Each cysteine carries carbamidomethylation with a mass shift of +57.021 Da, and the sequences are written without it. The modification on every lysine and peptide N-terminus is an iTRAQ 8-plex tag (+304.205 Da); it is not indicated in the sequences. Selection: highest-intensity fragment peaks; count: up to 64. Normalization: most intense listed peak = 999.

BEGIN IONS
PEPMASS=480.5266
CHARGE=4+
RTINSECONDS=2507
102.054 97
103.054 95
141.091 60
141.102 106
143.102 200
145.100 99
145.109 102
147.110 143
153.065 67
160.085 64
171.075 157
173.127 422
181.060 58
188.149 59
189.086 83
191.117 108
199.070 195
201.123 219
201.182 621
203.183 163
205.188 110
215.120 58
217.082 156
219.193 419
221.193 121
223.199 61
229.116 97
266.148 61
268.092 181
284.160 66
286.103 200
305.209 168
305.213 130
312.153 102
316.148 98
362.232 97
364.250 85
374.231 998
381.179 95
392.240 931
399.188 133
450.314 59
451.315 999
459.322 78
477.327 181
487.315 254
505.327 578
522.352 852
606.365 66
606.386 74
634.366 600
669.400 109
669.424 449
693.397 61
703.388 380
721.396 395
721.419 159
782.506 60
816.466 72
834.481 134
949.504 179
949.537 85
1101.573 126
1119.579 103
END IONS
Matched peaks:
- E immonium, 102.054
- internal TS-H2O, 171.075
- internal SL-CO, 173.127
- internal TS, 189.086
- internal ES-H2O, 199.070
- internal SL, 201.123
- internal ES, 217.082
- internal LD, 229.116
- intact tag, 305.209
- internal SLD, 316.148
- a1, 364.250
- b1, 392.240
- y1, 451.315
- a2, 477.327
- b2-H2O, 487.315
- b2, 505.327
- y2, 522.352
- a3, 606.365
- b3, 634.366
- y3, 669.424
- b4-H2O, 703.388
- b4, 721.396
- y4, 782.506
- b5-H2O, 816.466
- b5, 834.481
- b6, 949.504
- b8-H2O, 1119.579
Shortlist: {"SLESLDTSLFAK": 0.99}
Modifications: only the fixed ones
Precursor mass error: -5.2 ppm
Matched intensity: 59%
Backbone bonds with an ion: 10 of 11
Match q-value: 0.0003
Protein match: Splicing factor 3A subunit 3 (Sf3a3, Q9D554)
Residues: 292-303
Protein's organism: Mus musculus
Stretches of unproven order: T7-S8

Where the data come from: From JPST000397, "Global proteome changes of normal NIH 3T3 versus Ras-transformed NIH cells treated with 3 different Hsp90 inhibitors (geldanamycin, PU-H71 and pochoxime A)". Sample: Mus musculus. The sample: material: cultured fibroblast cells; time: 24 h treatment; medium: DMEM with 10% fetal bovine serum; mixed in run: normal NIH-3T3 and Ras-transformed NIH-3T3 cells treated with vehicle (DMSO), geldanamycin, PU-H71 or pochoxime A. Digestion: trypsin. Measured on TripleTOF 5600.